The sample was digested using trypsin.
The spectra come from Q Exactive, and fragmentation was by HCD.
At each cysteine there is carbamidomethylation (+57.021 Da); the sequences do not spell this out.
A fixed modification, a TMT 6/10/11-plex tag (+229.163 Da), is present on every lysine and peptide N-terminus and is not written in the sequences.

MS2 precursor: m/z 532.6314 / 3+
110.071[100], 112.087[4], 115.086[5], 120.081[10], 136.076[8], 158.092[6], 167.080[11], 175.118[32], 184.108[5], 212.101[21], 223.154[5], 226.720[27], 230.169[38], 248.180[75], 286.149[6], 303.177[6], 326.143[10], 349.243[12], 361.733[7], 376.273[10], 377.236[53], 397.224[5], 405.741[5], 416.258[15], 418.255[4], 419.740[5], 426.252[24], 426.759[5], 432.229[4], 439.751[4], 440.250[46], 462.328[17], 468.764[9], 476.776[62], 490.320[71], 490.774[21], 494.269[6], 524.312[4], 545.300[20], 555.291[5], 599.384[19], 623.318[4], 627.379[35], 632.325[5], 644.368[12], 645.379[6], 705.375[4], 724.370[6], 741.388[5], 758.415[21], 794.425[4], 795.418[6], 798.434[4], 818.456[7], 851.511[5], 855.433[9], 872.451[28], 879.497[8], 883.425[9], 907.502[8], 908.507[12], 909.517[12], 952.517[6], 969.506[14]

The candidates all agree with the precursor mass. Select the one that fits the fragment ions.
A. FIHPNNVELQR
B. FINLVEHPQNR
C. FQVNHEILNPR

A (FIHPNNVELQR).

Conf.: 0.99
Labelled peaks: 110.071 [imm(H)], 112.087 [imm(R-NH3)], 120.081 [imm(F)], 158.092 [y1-NH3], 175.118 [y1], 184.108 [int(PN-CO)], 212.101 [int(PN)], 230.169 [whole tag], 286.149 [y2-NH3], 303.177 [y2], 326.143 [int(PNN)], 349.243 [a1], 377.236 [b1], 416.258 [y3], 419.740 [b5^2], 462.328 [a2], 490.320 [b2], 545.300 [y4], 599.384 [a3], 627.379 [b3], 644.368 [y5], 645.379 [y5 M+1], 741.388 [y6-NH3], 758.415 [y6], 798.434 [p^2], 855.433 [y7-NH3], 872.451 [y7], 952.517 [b6], 969.506 [y8]